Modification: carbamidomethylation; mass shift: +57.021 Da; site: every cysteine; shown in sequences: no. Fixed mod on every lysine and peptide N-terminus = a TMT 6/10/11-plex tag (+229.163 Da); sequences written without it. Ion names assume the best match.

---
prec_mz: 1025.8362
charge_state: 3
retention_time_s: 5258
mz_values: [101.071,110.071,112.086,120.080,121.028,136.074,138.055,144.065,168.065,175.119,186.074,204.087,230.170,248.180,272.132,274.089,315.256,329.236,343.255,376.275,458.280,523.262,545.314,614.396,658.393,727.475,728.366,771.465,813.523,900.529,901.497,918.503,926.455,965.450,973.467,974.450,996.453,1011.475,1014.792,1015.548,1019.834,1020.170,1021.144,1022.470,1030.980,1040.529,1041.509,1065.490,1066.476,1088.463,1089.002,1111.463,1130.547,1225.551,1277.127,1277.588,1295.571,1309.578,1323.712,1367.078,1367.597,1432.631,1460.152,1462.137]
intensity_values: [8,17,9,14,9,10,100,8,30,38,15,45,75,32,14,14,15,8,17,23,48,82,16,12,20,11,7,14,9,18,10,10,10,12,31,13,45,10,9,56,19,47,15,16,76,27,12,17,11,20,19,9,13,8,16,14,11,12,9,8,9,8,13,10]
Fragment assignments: 175.12 y1 +R, 523.26 y4 +SFN, 996.45 y8, 973.47 y16(2+), 1030.98 y17(2+) +D, 343.26 b1 +I, 458.28 b2 +D, 545.31 b3 +S, 658.39 b4 +L, 900.53 b6 +LE, 1015.55 b7 +N(+0.98), 1040.53 b16(2+), 1277.13 b20(2+), 272.13 y2-NH3, 1277.59 y11-H2O, 1022.47 y17-NH3(2+), 315.26 a1, 1019.83 parent-H2O(3+), 1020.17 parent-NH3(3+), 101.07 imm. Q, 110.07 imm. H, 112.09 imm. R-NH3, 120.08 imm. F, 230.17 tag ion
Proposed peptide: IDSLLEN(+0.98)DRQQTHALDVMQDSFNR
Confidence: 99%
Mods: deamidation on N7
Elemental formula: C126[13C]4H208N37[15N]O46S
Monoisotopic mass: 3074.4930 Da
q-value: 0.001
Source protein: Clusterin (CLU, P25473)
Location: 159-182
Protein's organism: Canis lupus
Observed mass: 3074.487 Da

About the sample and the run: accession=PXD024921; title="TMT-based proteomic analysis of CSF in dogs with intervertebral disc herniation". Taxonomy: Canis lupus familiaris. Sample conditions: material: cerebrospinal fluid; multiplexed groups: intervertebral disc herniation and healthy control, with pooled internal standard. Digestion of the proteins employed trypsin. MS instrument: Q Exactive Plus.